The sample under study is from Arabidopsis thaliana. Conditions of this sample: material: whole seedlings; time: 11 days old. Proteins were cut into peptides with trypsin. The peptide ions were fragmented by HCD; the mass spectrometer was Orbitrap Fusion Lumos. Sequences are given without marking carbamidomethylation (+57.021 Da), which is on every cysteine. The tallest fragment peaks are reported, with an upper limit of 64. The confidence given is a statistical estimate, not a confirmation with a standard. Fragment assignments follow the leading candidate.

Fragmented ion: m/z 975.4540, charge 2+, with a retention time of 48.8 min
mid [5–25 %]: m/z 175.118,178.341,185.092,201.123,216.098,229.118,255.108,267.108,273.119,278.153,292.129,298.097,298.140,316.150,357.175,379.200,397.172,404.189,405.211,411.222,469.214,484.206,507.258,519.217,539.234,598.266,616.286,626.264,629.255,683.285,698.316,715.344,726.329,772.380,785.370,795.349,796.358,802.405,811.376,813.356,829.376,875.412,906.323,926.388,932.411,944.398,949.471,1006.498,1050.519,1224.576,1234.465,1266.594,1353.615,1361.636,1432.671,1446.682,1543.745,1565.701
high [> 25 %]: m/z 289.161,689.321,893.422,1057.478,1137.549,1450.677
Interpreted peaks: y2 +MK = 278.153; y3 +T = 379.200; y4 +C = 539.234; y5 +S = 626.264; y6 +G = 683.285; y8 +PL = 893.422; y9 +I = 1006.498; y10 +M = 1137.549; y11 +S = 1224.576; y12 +H = 1361.636; b2 +DL = 229.118; b3 +S = 316.150; b6 +LCH = 726.329; b7 +S = 813.356; b8 +M = 944.398; b9 +I = 1057.478; y8-H2O = 875.412; b3-H2O = 298.140; b4-H2O = 411.222; b7-H2O = 795.349; b8-H2O = 926.388; a2 = 201.123; int(CH) = 298.097
ID: DLSLCHSMIPLGSCTMK
Match confidence: 99%
Chemical formula: C80H136N22O26S4
Precursor mass error: +2.8 ppm
Explained intensity: 42%
Backbone bonds with an ion: 12 of 16
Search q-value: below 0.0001
Residues whose order the peaks leave open: D1-L2, L4-C5, P10-L11, M16-K17